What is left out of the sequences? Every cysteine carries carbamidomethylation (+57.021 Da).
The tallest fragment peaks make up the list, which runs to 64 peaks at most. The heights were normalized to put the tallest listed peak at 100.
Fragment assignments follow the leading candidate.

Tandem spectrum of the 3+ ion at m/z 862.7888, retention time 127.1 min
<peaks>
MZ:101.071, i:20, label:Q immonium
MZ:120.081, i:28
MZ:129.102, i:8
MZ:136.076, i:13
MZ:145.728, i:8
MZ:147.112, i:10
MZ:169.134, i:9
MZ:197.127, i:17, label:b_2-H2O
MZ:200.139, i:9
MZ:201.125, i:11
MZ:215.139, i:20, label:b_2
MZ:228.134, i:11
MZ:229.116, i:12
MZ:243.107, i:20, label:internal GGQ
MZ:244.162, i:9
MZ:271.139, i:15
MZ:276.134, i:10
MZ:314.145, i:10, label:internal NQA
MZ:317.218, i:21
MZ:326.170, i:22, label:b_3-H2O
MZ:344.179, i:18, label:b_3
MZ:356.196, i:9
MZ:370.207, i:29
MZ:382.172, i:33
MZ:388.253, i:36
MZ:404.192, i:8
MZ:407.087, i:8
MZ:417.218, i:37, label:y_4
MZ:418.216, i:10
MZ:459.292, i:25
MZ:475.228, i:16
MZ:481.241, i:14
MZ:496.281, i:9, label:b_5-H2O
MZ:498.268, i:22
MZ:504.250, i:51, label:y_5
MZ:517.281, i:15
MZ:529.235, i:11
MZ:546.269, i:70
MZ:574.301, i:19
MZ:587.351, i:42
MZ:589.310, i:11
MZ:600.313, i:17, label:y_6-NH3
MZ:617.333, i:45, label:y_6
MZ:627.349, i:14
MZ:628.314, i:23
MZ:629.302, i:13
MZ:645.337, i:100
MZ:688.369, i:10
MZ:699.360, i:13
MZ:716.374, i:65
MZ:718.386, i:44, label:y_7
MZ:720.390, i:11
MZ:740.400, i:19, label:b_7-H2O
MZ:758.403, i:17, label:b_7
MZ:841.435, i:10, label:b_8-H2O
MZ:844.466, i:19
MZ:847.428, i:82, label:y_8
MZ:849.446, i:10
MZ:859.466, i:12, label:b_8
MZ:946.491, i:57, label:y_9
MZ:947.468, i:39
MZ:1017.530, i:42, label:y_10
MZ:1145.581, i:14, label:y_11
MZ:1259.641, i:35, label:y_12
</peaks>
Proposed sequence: LTELGLMTIQNINQAVETLSGGQR [near certain, 99%]
Modifications: none; Elemental formula: C109H188N32O38S; Calculated monoisotopic mass: 2585.3483 Da; Precursor error: -1.4 ppm; Bond coverage: 13 of 23; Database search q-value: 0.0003

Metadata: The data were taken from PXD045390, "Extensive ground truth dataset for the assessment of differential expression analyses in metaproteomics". Digestion enzyme: trypsin. Peptides were fragmented with HCD and the spectra were recorded on Orbitrap Exploris 480.